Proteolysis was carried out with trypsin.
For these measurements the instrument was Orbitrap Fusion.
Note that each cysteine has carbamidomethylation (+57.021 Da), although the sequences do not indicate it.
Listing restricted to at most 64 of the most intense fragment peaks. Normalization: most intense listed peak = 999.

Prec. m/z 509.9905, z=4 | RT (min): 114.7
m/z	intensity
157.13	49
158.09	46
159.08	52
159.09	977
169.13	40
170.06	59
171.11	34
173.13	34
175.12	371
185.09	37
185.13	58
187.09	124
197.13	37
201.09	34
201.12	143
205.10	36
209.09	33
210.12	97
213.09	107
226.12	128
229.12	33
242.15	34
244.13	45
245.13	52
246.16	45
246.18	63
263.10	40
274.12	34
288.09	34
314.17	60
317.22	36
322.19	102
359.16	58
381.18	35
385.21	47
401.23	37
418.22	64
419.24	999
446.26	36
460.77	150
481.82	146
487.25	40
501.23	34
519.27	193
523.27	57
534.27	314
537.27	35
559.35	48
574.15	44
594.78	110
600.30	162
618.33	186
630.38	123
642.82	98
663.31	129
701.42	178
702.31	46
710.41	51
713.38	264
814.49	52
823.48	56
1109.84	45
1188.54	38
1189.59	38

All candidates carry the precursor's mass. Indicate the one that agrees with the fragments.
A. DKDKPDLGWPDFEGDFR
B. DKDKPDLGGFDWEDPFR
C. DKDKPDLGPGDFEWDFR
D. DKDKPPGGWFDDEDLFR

Best fit: B
Matched b and y fragment ions: 5 for A, 12 for B, 5 for C and 5 for D.

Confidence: very high, 99%
Ion assignments:
ion	m/z
y1-NH3	158.09
imm. W	159.09
int LG	171.11
y1	175.12
int PD-CO	185.09
int GF	205.10
y3^2	210.12
int PD	213.09
b2-H2O	226.12
b2	244.13
int PF	245.13
int FD	263.10
y2	322.19
b3	359.16
y3-H2O	401.23
y3	419.24
b4	487.25
y4	534.27
b10^2	537.27
b11^2	594.78
y5	663.31
b11	1188.54